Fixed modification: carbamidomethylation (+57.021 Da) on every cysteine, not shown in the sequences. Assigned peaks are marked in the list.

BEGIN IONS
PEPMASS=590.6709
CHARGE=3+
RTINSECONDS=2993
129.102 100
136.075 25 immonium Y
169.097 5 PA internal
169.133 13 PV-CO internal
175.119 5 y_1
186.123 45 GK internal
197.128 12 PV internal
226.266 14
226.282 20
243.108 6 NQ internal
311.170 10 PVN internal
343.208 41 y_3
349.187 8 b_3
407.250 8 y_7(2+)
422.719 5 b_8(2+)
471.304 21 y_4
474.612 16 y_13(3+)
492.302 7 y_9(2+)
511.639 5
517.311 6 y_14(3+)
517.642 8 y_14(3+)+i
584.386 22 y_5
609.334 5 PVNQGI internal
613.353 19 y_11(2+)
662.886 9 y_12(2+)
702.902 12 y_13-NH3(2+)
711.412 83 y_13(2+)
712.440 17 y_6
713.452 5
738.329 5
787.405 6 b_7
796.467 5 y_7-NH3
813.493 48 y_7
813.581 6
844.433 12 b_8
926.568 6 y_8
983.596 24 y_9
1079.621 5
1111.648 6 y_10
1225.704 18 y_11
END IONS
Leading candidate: YGKPVNQGITQLKPAR, 99%
Precursor mass error: -2.2 ppm
Share of listed intensity explained: 77%
Bonds covered: 13 of 15
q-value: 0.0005
Source protein: Ribosomal protein L15 (CHLRE_02g091100v5, A0A2K3E189)
Protein positions: 109-124
Neutral mass: 1768.991 Da
Order taken from the database: Y1-G2, P14-A15

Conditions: Organisms in this study: Synechocystis sp. PCC 6803 and Chlamydomonas reinhardtii. Recorded for this sample: extract: co-immunoprecipitation eluate, in-gel trypsin digest. The protease used was trypsin. The fragmentation method was HCD.